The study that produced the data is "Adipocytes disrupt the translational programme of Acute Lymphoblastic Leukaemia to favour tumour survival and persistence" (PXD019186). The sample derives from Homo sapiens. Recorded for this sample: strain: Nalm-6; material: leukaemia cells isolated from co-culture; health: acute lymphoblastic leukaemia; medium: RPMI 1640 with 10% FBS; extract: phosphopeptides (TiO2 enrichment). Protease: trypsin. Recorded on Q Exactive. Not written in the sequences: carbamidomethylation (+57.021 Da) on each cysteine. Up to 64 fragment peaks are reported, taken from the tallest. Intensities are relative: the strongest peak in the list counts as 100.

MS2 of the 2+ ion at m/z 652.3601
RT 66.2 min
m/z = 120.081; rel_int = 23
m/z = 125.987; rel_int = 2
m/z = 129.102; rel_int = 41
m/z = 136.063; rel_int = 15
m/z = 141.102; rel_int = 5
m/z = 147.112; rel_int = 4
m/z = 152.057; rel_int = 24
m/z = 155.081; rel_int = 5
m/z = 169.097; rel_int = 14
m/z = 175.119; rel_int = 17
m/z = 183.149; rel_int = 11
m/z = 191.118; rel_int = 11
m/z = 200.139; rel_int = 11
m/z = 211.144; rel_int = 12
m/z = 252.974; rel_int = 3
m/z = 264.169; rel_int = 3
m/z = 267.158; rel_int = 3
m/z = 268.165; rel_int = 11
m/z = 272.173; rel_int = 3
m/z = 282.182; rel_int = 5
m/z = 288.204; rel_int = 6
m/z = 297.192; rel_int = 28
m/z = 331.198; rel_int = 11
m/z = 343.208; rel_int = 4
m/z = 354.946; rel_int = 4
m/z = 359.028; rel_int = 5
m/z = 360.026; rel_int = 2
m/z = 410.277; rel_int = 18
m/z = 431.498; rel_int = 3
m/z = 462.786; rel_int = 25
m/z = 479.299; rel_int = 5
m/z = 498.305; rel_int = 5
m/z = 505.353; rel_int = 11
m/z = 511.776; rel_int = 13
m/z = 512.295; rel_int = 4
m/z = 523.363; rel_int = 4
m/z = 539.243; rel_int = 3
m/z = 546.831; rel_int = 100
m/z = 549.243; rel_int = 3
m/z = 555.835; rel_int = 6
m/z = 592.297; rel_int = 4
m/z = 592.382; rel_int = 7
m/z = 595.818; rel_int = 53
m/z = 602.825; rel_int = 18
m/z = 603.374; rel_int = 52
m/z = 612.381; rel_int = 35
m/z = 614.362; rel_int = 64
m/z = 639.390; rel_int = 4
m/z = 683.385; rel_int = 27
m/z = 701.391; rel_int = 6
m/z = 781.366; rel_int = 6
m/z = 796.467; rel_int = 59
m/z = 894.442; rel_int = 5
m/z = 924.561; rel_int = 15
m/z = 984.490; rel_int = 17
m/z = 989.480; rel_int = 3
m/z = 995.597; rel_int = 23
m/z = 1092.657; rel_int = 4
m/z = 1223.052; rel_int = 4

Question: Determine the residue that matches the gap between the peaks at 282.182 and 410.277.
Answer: Measured gap 128.095 versus residue mass 128.095: a match to lysine (K).

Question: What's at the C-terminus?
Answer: R (arginine).

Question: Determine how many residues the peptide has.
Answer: 11 amino acid residues.

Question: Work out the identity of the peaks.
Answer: 175.119 y1, 288.204 y2, 614.362 y5, 781.366 y6, 894.442 y7, 511.776 y8++, 595.818 y10++, 211.144 b2, 282.182 b3, 410.277 b4, 523.363 b5, 683.385 y6-H3PO4, 796.467 y7-H3PO4, 924.561 y8-H3PO4, 462.786 y8-H3PO4++, 995.597 y9-H3PO4, 498.305 y9-H3PO4++, 1092.657 y10-H3PO4, 546.831 y10-H3PO4++, 264.169 b3-H2O, 505.353 b5-H2O, 592.382 b6-H3PO4, 183.149 a2, 603.374 p-H3PO4++, 141.102 int(PA-CO), 169.097 int(PA), 200.139 int(AK), 297.192 int(PAK)

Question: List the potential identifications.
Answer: IPAKLS[+79.9663]PTQLR
Match confidence: 99%

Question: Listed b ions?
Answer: b2, b3, b4 and b5.